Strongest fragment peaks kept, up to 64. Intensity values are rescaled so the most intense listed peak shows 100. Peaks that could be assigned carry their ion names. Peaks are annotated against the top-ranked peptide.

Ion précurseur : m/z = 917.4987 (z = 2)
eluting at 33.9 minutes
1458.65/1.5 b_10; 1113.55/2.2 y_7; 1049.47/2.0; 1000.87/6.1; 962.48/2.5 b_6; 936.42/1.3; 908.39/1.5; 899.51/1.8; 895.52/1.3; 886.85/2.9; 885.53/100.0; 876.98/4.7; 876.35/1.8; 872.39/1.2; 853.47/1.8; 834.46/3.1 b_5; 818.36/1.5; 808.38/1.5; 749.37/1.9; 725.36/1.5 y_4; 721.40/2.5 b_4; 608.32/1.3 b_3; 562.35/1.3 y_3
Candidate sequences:
1. [TMT6plex]-YNTILQM[Oxidation]YGEK[TMT6plex] (90%)
Molecular formula: C77[13C]8H134N16[15N]2O24S
Monoisotopic mass: 1832.9748 Da
Intensity explained: 11%
Backbone bonds with an ion: 7 of 10
Protein match: TATA element modulatory factor (TMF1, P82094)
Location: 1052-1062

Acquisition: Source species: Homo sapiens. Proteolytic enzyme: trypsin. Spectra were recorded on Orbitrap Fusion Lumos using CID fragmentation. Expect fragment mass errors of up to 0.5 m/z.